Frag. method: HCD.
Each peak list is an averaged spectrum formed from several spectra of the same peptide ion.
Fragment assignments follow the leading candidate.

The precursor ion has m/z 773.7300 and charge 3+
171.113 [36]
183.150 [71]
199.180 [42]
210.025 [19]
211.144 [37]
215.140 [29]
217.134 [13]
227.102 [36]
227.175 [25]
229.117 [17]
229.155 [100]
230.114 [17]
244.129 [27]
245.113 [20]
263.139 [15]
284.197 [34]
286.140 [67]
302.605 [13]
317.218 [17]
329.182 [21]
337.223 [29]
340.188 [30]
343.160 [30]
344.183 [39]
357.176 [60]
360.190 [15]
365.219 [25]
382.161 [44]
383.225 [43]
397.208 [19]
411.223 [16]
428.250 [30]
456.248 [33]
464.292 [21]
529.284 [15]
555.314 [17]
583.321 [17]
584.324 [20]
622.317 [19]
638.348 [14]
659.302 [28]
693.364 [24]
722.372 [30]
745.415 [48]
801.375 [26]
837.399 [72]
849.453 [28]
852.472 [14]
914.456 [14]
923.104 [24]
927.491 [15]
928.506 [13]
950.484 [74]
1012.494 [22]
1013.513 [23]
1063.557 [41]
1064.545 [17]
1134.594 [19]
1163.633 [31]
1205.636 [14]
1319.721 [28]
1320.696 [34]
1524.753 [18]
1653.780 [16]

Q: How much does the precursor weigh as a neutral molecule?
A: Multiplying (m/z − 1.00728) by 3 gives a neutral mass of 2318.168 Da.

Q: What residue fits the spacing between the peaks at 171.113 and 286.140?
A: Gap of 115.027 observed, consistent with residue mass 115.027 for aspartate (D).

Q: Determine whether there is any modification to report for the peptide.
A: No modification to report.

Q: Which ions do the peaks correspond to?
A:
y3	317.218
y4	464.292
y6	722.372
y7	837.399
y8	950.484
y9	1063.557
y10	1134.594
y11	1205.636
y14	1524.753
y15	1653.780
b2	171.113
b3	286.140
b4	357.176
b5	456.248
a4	329.182
a5	428.250
int PIE	340.188
int PIEG	397.208
int PIEGFD	659.302
y9 isotope	1064.545

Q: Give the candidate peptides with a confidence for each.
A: GLDAVPIEGFDAAILDEEFGLK
Estimated probability: 0.99
Not ruled out: nothing close

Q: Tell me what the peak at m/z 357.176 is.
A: m/z 357.176 is due to b4, that is, the first 4 residues (GLDA), charge 1+.

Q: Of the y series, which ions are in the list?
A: y3, y4, y6, y7, y8, y9, y10, y11, y14 and y15.

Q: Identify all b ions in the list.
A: b2, b3, b4 and b5.